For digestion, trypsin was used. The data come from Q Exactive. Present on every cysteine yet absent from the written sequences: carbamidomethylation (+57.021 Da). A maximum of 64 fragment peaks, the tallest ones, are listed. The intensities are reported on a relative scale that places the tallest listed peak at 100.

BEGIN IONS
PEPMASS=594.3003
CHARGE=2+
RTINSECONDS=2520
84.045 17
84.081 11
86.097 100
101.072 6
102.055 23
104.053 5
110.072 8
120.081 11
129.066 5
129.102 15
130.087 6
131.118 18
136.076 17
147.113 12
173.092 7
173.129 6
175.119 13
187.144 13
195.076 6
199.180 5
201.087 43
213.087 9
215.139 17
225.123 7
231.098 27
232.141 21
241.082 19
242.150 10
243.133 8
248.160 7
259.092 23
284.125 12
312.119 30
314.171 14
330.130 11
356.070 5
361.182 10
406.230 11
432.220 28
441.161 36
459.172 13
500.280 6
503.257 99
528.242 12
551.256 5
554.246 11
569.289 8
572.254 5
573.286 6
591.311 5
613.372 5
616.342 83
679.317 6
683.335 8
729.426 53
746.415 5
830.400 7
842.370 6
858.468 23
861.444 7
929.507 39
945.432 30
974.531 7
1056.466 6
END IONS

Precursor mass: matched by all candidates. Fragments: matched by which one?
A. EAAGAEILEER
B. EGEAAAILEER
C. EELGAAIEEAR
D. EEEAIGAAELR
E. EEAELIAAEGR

Choose E, EEAELIAAEGR. A count of matched b and y ions gives 2 for A, 1 for B, 3 for C, 7 for D and 13 for E.

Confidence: 99%
Labelled peaks:
86.097  imm(L/I)
503.257  y5
616.342  y6
729.426  y7
201.087  int. EA
929.507  y9
441.161  b4-H2O
312.119  b3-H2O
432.220  y4
231.098  a2
102.055  a1
259.092  b2
858.468  y8
232.141  y2
241.082  b2-H2O
84.045  imm(E-H2O)
215.139  int. EL-CO
314.171  int. AEL
175.119  y1
459.172  b4
330.130  b3
554.246  b5-H2O
361.182  y3
243.133  int. EL
225.123  int. EL-H2O
173.092  int. EA-CO
572.254  b5